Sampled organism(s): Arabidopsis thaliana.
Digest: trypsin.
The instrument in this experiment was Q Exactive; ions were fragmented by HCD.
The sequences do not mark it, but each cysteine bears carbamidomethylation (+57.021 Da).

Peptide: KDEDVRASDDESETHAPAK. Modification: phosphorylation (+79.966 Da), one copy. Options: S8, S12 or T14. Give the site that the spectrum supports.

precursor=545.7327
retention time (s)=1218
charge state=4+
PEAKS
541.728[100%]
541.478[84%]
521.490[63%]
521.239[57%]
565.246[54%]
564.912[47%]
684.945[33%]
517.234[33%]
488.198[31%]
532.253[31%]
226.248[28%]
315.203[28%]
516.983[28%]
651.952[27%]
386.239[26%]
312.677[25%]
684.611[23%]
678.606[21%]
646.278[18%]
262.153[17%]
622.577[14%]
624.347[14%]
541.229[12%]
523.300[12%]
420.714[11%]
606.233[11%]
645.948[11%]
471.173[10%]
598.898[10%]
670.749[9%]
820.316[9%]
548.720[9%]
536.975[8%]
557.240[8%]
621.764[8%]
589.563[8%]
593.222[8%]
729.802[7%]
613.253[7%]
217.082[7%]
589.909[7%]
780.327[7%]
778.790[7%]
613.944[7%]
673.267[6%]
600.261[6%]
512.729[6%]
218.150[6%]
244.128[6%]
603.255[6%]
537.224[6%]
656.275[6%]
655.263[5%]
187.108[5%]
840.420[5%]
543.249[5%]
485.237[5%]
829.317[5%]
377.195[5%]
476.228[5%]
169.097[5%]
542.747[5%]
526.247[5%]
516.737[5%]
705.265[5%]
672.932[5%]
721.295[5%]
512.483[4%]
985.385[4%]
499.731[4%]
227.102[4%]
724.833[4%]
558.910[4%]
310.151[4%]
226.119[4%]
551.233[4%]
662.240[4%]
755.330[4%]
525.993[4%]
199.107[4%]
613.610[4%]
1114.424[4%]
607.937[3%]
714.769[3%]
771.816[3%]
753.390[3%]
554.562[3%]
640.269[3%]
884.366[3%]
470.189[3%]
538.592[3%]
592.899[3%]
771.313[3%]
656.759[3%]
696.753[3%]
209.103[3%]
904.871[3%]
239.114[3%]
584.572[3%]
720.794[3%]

Site: S8. Peptide: KDEDVRAS[+79.9663]DDESETHAPAK. The fragment evidence, y(8)++ at 420.714, b(10)++ at 606.233 and b(11)++ at 670.749, agrees with S8 but not with S12. The fragment evidence, y(6)++ at 312.677, y(8)++ at 420.714 and y(6) at 624.347, agrees with S8 but not with T14.

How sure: 0.99
Identified fragments: 541.728 is prec-NH3++++ M+1; 541.478 is prec-NH3++++; 521.490 is prec-H3PO4++++ M+1; 521.239 is prec-H3PO4++++; 565.246 is y(15)+++ M+1; 564.912 is y(15)+++; 684.945 is y(18)+++ M+1; 488.198 is b(4); 315.203 is y(3); 386.239 is y(4); 312.677 is y(6)++; 684.611 is y(18)+++; 678.606 is b(18)+++; 262.153 is y(5)++; 622.577 is b(16)+++; 624.347 is y(6); 541.229 is prec-H2O++++; 523.300 is y(5); 420.714 is y(8)++; 606.233 is b(10)++; 471.173 is b(4)-NH3; 598.898 is b(15)+++; 670.749 is b(11)++; 820.316 is b(14)-H2O++; 548.720 is b(9)++; 557.240 is b(10)-H3PO4++; 621.764 is b(11)-H3PO4++; 729.802 is b(13)-H3PO4++; 217.082 is int ES; 780.327 is b(14)-H3PO4++; 778.790 is b(13)++; 600.261 is y(11)++; 218.150 is y(2); 244.128 is b(2); 603.255 is y(16)+++; 840.420 is y(8); 543.249 is y(10)++ M+1; 485.237 is y(9)++; 829.317 is b(14)++; 377.195 is y(7)++; 476.228 is y(9)-H2O++; 169.097 is int AP; 542.747 is y(10)++; 705.265 is b(12)-H2O++; 499.731 is b(9)-H3PO4++; 227.102 is b(2)-NH3; 310.151 is int THA; 226.119 is b(2)-H2O; 662.240 is b(11)-NH3++; 753.390 is y(7); 884.366 is b(16)-H3PO4++; 470.189 is b(4)-H2O; 209.103 is int HA; 239.114 is int TH